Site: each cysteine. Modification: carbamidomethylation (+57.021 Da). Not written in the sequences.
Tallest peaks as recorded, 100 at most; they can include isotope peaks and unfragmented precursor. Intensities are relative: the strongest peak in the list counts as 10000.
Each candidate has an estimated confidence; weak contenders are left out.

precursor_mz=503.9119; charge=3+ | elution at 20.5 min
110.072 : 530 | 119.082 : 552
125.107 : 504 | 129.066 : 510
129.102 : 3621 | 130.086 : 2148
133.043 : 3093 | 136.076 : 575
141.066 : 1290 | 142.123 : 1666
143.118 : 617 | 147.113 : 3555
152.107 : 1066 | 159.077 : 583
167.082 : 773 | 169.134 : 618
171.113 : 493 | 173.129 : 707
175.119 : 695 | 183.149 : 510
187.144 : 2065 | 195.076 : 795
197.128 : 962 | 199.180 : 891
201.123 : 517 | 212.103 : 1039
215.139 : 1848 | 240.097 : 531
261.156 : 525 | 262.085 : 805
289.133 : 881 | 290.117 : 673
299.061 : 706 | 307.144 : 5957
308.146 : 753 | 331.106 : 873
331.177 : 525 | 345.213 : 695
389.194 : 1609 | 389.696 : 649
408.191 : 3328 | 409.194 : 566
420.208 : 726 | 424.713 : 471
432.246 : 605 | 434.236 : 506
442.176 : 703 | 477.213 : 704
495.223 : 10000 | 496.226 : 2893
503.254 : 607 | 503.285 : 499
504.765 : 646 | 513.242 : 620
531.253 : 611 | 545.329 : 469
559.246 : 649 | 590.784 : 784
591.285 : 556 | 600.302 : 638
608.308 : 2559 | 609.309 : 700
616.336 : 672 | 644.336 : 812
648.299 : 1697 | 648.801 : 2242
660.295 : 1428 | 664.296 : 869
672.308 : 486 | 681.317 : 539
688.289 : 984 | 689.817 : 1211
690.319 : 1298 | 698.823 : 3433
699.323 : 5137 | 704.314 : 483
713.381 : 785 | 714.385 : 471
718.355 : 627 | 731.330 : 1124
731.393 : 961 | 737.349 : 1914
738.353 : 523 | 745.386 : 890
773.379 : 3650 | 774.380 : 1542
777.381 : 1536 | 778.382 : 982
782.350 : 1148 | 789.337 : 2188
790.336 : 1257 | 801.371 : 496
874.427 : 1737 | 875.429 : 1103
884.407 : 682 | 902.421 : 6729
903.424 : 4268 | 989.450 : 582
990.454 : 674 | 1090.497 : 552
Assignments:
147.113  y1
307.144  y2
408.191  y3
495.223  y4
608.308  y5
737.349  y6
590.784  y10++
648.299  y11++
698.823  y12++
215.139  b2
644.336  b6
773.379  b7
902.421  b8
129.102  y1-H2O
130.086  y1-NH3
289.133  y2-H2O
290.117  y2-NH3
477.213  y4-H2O
689.817  y12-H2O++
197.128  b2-H2O
884.407  b8-H2O
187.144  a2
745.386  a7
874.427  a8
141.066  internal-GT-H2O
159.077  internal-GT
173.129  internal-IS-CO
201.123  internal-IS
262.085  internal-TC
133.043  C(cam) immonium
308.146  y2 isotope
409.194  y3 isotope
496.226  y4 isotope
591.285  y10++ isotope
609.309  y5 isotope
648.801  y11++ isotope
690.319  y12-H2O++ isotope
699.323  y12++ isotope
738.353  y6 isotope
774.380  b7 isotope
875.429  a8 isotope
903.424  b8 isotope
Putative peptide: LTDRGTEEISTCK
Match probability: 0.99
Other possibilities: none close
Formula: C60H104N18O25S
Calculated monoisotopic mass: 1508.7141 Da
Precursor mass error: -0.1 ppm
Matched intensity: 67%
Observed mass: 1508.714 Da
Order not fixed by the main ion series: R4-T6

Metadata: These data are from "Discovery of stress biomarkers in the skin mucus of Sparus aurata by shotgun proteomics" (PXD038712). Source organism: Sparus aurata. The sample: material: skin mucus; treatment: hypoxia. Protease used: trypsin. Spectra from Q Exactive.